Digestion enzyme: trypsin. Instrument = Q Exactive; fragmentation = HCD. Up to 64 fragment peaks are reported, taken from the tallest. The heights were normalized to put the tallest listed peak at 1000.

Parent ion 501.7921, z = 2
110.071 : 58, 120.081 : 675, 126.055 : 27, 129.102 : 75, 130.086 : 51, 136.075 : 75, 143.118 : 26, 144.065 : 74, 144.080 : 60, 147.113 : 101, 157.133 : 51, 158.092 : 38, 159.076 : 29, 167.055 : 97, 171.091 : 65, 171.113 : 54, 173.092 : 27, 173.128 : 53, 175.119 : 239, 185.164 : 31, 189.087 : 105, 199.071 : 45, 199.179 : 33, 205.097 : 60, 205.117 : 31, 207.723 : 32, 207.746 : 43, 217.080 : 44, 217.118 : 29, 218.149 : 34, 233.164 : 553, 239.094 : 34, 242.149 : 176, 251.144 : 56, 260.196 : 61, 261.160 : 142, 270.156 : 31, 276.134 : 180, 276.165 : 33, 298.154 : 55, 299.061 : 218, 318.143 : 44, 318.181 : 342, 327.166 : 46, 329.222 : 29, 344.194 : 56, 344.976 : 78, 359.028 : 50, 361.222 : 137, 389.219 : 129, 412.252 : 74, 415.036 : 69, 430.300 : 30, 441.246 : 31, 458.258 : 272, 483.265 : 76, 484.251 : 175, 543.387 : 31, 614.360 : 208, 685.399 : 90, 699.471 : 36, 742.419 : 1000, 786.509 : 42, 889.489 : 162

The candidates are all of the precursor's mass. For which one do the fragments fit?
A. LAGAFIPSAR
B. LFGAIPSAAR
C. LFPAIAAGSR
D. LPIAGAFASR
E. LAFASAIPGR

B, namely LFGAIPSAAR. A count of matched b and y ions gives 3 for A, 9 for B, 4 for C, 2 for D and 2 for E.

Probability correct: 99%
Explained peaks: 175.119 -> y1 +R; 251.144 -> y5^2+; 614.360 -> y6 +I; 685.399 -> y7 +A; 742.419 -> y8 +G; 889.489 -> y9 +F; 261.160 -> b2 +LF; 318.181 -> b3 +G; 389.219 -> b4 +A; 158.092 -> y1-17; 483.265 -> y5-18; 484.251 -> y5-17; 233.164 -> a2; 361.222 -> a4; 159.076 -> int. SA; 205.097 -> int. FG; 242.149 -> int. GAI; 276.134 -> int. FGA; 327.166 -> int. PSAA; 120.081 -> imm. F